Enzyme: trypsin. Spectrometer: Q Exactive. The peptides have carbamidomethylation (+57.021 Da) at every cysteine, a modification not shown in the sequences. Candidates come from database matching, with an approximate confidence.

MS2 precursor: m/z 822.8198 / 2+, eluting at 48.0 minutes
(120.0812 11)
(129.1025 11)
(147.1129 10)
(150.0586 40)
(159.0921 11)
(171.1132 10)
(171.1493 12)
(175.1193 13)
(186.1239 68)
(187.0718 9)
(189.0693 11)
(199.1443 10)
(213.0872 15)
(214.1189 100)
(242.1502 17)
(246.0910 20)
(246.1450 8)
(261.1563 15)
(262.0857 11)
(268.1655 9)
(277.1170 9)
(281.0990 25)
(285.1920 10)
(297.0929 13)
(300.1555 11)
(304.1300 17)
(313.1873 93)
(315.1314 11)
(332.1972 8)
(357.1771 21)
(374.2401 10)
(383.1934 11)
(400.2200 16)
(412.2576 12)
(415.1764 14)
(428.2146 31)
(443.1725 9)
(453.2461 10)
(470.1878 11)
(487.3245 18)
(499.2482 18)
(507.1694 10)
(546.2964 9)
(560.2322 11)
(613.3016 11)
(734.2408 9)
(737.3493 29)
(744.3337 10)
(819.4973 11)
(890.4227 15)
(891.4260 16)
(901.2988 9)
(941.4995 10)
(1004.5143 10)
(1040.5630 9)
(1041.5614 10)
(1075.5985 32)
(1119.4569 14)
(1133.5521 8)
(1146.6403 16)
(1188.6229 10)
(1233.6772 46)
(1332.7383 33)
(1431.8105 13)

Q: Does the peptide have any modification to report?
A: Yes, it bears oxidation on M12.

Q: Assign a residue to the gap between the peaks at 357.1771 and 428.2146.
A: The residue mass of alanine (A) is 71.0371, which matches the gap of 71.0375.

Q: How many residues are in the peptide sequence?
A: 19 residues long.

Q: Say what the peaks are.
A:
150.0586,y1 +M
281.0990,y2 +M
901.2988,y10
187.0718,b2 +AD
300.1555,b3 +L
357.1771,b4 +G
428.2146,b5 +A
499.2482,b6 +A
744.3337,b9 +GGM
1119.4569,b14
400.2200,a5

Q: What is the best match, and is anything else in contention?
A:
* ADLGAAGGMGGM[Oxidation]GGMGGMM (confidence 95%)

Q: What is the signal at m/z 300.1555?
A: The peak at m/z 300.1555 is the ion b3, which here means the first 3 residues (ADL), charge 1+.

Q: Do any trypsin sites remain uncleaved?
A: No.

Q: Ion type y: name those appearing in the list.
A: y1, y2 and y10.